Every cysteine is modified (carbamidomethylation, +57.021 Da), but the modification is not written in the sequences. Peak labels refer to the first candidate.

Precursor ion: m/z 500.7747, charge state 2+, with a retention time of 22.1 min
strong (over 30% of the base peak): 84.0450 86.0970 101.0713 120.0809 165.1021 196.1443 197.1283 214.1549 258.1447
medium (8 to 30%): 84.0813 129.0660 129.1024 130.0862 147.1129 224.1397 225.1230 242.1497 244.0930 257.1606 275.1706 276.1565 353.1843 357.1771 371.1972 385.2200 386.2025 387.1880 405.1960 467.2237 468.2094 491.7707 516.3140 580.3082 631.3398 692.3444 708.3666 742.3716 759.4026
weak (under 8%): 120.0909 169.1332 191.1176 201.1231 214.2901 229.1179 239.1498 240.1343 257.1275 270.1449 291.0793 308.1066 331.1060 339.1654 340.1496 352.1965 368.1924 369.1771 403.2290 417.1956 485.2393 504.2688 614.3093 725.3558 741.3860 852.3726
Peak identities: a1 (101.0713), a2 (214.1549), y2-NH3 (258.1447), imm(L/I) (86.0970), imm(Q-NH3) (84.0450), y1-H2O (129.1024), y6-NH3 (742.3716), y5 (631.3398), b4-H2O (467.2237), parent-H2O++ (491.7707), y1 (147.1129), y3-NH3 (386.2025), y4 (516.3140), y1-NH3 (130.0862), b2-H2O (224.1397), b2-NH3 (225.1230), b2 (242.1497), y6 (759.4026), y2 (275.1706), b4-NH3 (468.2094), y2-H2O (257.1606), imm(K-NH3) (84.0813), int QD (244.0930), b3-NH3 (353.1843), y3-H2O (385.2200), b6-H2O (708.3666), y6-H2O++ (371.1972), int IQD (357.1771), b5-H2O (580.3082), int DL (229.1179), y3 (403.2290), b3-H2O (352.1965), int DL-CO (201.1231), y6-H2O (741.3860), b4 (485.2393), y5-NH3 (614.3093)
Assignment: QIQDLQQK 0.99
PTMs: none; Calculated mass: 999.5349 Da; Error: -0.1 ppm; Share of listed intensity explained: 60%; Bond coverage: 6 of 7; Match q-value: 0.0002; Neutral mass: 999.535 Da; Order taken from the database: Q1-I2

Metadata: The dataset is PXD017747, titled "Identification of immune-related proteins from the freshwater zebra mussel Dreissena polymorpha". The specimen is from Dreissena polymorpha. Enzyme used for proteolysis: trypsin. Measurements were performed with Q Exactive HF as the instrument.